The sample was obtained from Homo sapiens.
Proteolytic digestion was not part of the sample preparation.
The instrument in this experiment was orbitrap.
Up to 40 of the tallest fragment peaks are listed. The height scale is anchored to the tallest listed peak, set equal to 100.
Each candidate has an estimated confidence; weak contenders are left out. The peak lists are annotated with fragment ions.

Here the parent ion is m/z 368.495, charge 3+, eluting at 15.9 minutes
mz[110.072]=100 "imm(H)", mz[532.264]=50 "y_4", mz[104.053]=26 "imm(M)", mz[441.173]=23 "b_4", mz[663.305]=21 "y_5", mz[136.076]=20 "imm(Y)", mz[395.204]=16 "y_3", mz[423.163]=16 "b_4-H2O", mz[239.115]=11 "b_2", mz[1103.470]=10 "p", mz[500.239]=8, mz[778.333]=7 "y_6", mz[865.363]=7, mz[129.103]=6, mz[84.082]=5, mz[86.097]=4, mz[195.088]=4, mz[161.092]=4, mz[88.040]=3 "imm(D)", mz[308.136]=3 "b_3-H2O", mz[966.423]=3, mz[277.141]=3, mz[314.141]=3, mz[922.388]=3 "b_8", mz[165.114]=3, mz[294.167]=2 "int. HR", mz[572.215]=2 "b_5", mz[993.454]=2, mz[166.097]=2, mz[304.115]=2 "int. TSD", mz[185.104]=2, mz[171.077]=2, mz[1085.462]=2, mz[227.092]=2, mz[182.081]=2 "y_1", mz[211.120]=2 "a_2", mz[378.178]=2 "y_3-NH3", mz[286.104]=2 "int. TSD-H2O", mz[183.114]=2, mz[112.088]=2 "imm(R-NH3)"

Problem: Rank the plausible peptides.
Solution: HTSDMHRGY, probability 99%

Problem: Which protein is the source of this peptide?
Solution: Adenylyl cyclase-associated protein 1 (CAP1, Q01518), residues 23 to 31.